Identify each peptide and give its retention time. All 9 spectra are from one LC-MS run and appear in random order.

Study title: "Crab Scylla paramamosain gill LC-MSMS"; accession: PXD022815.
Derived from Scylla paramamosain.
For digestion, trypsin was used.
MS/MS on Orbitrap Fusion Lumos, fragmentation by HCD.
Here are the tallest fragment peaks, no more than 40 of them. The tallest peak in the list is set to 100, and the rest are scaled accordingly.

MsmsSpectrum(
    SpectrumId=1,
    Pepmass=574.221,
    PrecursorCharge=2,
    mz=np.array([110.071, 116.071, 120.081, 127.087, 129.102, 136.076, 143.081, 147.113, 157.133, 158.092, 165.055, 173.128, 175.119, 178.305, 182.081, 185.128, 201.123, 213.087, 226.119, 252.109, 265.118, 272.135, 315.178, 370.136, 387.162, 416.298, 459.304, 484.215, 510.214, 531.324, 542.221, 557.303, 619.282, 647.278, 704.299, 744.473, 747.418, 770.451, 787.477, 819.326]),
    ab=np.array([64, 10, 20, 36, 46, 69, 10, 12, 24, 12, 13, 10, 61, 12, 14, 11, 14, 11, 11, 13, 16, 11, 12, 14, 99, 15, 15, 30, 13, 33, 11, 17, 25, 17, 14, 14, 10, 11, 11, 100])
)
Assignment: RDDPYGDM[+15.9949]Y
ID confidence: secure
Fragment ions:
182.081,y1
272.135,b2
387.162,b3
484.215,b4
647.278,b5
704.299,b6
819.326,b7
265.118,y2-CH4SO
370.136,b3-NH3
619.282,a5
542.221,precursor-CH4SO^2
136.076,Imm-Y
Elution time: 17.1 minutes

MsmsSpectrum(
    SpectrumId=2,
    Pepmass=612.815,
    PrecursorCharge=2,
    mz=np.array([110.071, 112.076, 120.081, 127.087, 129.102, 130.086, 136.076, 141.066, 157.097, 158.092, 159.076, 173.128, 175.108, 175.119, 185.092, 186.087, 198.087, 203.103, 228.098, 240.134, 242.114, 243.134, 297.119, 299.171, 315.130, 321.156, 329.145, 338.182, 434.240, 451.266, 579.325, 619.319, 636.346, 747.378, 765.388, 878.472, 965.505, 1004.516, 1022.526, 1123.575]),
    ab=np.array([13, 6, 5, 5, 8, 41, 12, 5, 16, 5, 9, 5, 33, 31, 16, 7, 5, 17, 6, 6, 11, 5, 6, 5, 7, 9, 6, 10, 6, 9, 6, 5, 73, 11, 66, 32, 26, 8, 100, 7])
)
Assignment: TTGSLEGQLYR
ID confidence: secure
Fragment ions:
175.119,y1
338.182,y2
451.266,y3
579.325,y4
636.346,y5
765.388,y6
878.472,y7
965.505,y8
1022.526,y9
1123.575,y10
203.103,b2
158.092,y1-NH3
321.156,y2-NH3
434.240,y3-NH3
619.319,y5-NH3
747.378,y6-H2O
1004.516,y9-H2O
185.092,b2-H2O
242.114,b3-H2O
329.145,b4-H2O
175.108,a2
141.066,internal TG-H2O
159.076,internal TG
186.087,internal GQ
243.134,internal LE
297.119,internal EGQ-H2O
299.171,internal GQL
315.130,internal EGQ
136.076,Imm-Y
Elution time: 21.9 minutes

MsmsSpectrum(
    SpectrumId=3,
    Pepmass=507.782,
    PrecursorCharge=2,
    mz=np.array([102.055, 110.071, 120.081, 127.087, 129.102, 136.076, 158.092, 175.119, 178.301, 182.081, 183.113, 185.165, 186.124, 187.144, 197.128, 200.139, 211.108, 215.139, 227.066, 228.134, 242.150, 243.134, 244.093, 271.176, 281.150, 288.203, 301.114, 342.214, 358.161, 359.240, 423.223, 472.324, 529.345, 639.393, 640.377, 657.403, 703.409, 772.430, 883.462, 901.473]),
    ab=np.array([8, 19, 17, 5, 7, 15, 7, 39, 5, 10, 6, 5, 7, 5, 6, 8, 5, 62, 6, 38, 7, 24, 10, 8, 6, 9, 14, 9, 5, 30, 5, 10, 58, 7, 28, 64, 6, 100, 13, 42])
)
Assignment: LEDQGIALR
ID confidence: secure
Fragment ions:
175.119,y1
288.203,y2
359.240,y3
472.324,y4
529.345,y5
657.403,y6
772.430,y7
901.473,y8
243.134,b2
358.161,b3
158.092,y1-NH3
271.176,y2-NH3
342.214,y3-NH3
640.377,y6-NH3
883.462,y8-H2O
215.139,a2
242.150,internal GIA
244.093,internal DQ
301.114,internal DQG
102.055,Imm-E
Elution time: 22.6 minutes

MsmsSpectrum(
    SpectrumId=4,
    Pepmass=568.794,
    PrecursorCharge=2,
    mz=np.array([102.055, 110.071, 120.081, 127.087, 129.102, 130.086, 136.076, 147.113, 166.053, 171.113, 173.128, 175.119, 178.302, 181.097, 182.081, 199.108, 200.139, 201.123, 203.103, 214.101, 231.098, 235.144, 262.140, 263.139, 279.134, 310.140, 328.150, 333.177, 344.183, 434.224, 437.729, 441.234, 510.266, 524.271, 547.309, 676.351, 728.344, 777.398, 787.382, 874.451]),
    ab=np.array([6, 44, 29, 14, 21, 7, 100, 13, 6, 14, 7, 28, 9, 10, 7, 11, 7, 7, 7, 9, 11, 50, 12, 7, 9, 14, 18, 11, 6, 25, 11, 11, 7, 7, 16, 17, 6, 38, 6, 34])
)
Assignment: VYPTELTADK
ID confidence: secure
Fragment ions:
147.113,y1
262.140,y2
333.177,y3
434.224,y4
547.309,y5
676.351,y6
777.398,y7
874.451,y8
437.729,y8^2
263.139,b2
129.102,y1-H2O
130.086,y1-NH3
235.144,a2
171.113,internal PT-CO
181.097,internal PT-H2O
199.108,internal PT
203.103,internal TE-CO
231.098,internal TE
310.140,internal PTE-H2O
328.150,internal PTE
344.183,internal TEL
441.234,internal PTEL
102.055,Imm-E
136.076,Imm-Y
Elution time: 21.6 minutes

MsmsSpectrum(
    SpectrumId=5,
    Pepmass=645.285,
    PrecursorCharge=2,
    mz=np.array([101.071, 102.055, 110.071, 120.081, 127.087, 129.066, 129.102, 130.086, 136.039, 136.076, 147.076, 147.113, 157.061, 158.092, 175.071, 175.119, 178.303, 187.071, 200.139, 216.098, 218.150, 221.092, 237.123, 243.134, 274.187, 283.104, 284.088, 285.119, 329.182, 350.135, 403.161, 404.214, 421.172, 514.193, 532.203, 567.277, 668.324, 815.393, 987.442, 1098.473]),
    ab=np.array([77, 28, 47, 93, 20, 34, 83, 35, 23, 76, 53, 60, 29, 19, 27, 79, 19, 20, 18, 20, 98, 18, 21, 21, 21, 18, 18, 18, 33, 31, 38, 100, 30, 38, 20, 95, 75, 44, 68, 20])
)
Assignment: SSQGDFTYGEAK
ID confidence: secure
Fragment ions:
147.113,y1
218.150,y2
404.214,y4
567.277,y5
668.324,y6
815.393,y7
987.442,y9
175.071,b2
129.102,y1-H2O
130.086,y1-NH3
200.139,y2-H2O
329.182,y3-H2O
1098.473,y10-NH3
157.061,b2-H2O
285.119,b3-H2O
147.076,a2
187.071,internal GE
216.098,internal SQ
221.092,internal YG
350.135,internal YGE
421.172,internal GDFT
101.071,Imm-Q
102.055,Imm-E
120.081,Imm-F
136.076,Imm-Y
Elution time: 16.6 minutes

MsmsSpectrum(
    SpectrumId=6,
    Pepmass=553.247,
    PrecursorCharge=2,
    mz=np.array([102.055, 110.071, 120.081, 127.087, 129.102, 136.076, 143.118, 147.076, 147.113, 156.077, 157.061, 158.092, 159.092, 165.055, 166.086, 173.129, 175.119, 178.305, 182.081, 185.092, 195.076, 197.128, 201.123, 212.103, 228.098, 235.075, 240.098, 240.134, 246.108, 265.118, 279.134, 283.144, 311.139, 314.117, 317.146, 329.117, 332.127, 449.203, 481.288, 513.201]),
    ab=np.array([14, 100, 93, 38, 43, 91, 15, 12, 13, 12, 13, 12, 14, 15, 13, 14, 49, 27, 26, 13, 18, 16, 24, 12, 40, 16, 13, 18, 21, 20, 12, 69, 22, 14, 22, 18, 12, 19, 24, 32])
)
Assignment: SSAALYPSM[+15.9949]Y
ID confidence: secure
Fragment ions:
182.081,y1
329.117,y2
513.201,y4
246.108,b3
317.146,b4
265.118,y2-CH4SO
449.203,y4-CH4SO
157.061,b2-H2O
228.098,b3-H2O
147.076,a2
314.117,internal PSM[+15.9949]-H2O
332.127,internal PSM[+15.9949]
136.076,Imm-Y
Elution time: 32.9 minutes

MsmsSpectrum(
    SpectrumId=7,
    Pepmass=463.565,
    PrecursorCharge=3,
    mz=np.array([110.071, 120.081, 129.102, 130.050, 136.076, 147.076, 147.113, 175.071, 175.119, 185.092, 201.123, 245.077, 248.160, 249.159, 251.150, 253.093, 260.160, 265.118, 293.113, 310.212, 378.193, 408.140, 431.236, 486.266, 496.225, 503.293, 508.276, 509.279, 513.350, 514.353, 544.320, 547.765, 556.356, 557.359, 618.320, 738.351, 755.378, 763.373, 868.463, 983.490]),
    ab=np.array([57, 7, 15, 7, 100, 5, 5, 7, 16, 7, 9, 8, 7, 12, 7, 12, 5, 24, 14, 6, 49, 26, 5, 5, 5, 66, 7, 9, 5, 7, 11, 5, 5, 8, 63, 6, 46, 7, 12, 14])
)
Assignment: IYEDIHDSRLQ
ID confidence: secure
Fragment ions:
147.076,y1
260.160,y2
503.293,y4
618.320,y5
755.378,y6
378.193,y6^2
868.463,y7
983.490,y8
130.050,y1-NH3
486.266,y4-NH3
738.351,y6-NH3
547.765,y9-H2O^2
249.159,a2
245.077,internal ED
251.150,internal IH
253.093,internal HD
265.118,internal YE-CO
293.113,internal YE
408.140,internal YED
496.225,internal HDSR
110.071,Imm-H
136.076,Imm-Y
Elution time: 18.6 minutes

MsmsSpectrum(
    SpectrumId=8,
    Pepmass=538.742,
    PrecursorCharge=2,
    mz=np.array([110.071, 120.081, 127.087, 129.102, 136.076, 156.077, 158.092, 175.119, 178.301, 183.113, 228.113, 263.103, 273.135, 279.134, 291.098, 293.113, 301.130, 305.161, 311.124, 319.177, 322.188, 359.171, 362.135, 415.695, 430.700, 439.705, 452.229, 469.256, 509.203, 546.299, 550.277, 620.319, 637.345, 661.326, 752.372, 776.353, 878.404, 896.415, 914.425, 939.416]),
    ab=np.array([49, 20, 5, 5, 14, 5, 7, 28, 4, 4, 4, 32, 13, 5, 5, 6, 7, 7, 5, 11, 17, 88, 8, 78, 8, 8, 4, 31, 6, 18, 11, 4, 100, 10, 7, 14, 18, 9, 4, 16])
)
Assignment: HYDDGGVSAR
ID confidence: secure
Fragment ions:
175.119,y1
546.299,y6
661.326,y7
776.353,y8
939.416,y9
301.130,b2
158.092,y1-NH3
273.135,a2
110.071,Imm-H
136.076,Imm-Y
Elution time: 28.4 minutes

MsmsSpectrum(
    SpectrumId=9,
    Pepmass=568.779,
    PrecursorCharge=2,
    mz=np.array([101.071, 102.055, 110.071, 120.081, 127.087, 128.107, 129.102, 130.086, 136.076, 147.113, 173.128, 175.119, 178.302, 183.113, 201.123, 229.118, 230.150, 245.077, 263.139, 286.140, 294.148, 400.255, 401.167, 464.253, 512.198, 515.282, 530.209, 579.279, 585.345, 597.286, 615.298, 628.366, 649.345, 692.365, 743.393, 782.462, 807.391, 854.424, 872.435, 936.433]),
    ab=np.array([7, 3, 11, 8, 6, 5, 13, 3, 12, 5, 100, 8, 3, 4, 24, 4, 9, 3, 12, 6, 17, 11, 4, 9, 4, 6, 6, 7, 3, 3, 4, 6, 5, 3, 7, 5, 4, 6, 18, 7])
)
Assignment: TVEDLDGIM[+15.9949]K
ID confidence: secure
Fragment ions:
147.113,y1
294.148,y2
464.253,y4
579.279,y5
692.365,y6
807.391,y7
936.433,y8
201.123,b2
129.102,y1-H2O
130.086,y1-NH3
230.150,y2-CH4SO
400.255,y4-CH4SO
515.282,y5-CH4SO
628.366,y6-CH4SO
743.393,y7-CH4SO
872.435,y8-CH4SO
183.113,b2-H2O
173.128,a2
229.118,internal VE
245.077,internal ED
286.140,internal LDG
401.167,internal DLDG
102.055,Imm-E
Elution time: 22.2 minutes